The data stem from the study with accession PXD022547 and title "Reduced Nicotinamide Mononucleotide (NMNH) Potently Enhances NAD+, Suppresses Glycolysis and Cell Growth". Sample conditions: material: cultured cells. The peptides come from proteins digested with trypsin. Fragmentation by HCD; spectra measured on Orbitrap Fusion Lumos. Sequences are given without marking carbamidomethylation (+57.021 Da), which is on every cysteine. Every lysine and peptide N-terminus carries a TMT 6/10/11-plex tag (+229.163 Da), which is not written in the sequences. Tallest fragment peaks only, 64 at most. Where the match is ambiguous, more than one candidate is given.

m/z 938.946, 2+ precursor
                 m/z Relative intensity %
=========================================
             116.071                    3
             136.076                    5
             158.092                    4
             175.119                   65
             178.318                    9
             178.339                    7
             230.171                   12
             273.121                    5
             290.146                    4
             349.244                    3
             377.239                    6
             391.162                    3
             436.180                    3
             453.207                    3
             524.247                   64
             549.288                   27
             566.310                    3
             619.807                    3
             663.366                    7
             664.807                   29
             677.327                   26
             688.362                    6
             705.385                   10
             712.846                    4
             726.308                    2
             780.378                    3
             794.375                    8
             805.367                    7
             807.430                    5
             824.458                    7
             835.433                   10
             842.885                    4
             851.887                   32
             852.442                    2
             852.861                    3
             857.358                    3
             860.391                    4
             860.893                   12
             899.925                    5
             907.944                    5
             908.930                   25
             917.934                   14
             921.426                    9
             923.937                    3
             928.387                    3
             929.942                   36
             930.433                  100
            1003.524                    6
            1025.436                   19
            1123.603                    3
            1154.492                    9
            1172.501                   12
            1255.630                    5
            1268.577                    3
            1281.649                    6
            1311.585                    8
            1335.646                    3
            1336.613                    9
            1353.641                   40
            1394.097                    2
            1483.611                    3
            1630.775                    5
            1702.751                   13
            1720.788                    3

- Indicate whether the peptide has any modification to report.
  None.

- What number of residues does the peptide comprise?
  Residue count: 14.

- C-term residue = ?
  R (arginine).

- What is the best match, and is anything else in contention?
  FGDRFPAMSDAYDR
Reliability: high

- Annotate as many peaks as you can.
  precursor-NH3++ = 930.433 | y1 = 175.119 | y4 = 524.247 | b10 = 1353.641 | precursor-H2O++ = 929.942 | b13++ = 851.887 | y11++ = 664.807 | b3 = 549.288 | b10++ = 677.327 | y9 = 1025.436 | b13 = 1702.751 | y10 = 1172.501 | intact tag = 230.171 | b5-NH3 = 835.433 | b4 = 705.385 | y10-H2O = 1154.492 | b10-NH3 = 1336.613 | b12++ = 794.375 | y11-NH3 = 1311.585 | a5 = 824.458 | b7-NH3 = 1003.524 | b4-NH3 = 688.362 | b1 = 377.239 | y2-NH3 = 273.121 | Imm-Y = 136.076 | b11++ = 712.846 | y1-NH3 = 158.092 | y2 = 290.146 | b13-H2O++ = 842.885 | y3 = 453.207 | a1 = 349.244 | b10-H2O = 1335.646 | y13-NH3 = 1483.611 | y7 = 857.358 | y8 = 928.387 | y3-NH3 = 436.180 | b9++ = 619.807 | y6 = 726.308 | b5 = 852.442

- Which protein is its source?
  Purine nucleoside phosphorylase (PNP, P00491), residues 155 to 168.

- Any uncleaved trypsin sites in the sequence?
  The missed-cleavage count is 1, with no cut after R4.

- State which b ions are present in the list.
  b1, b3, b4, b5, b9, b10, b11, b12 and b13.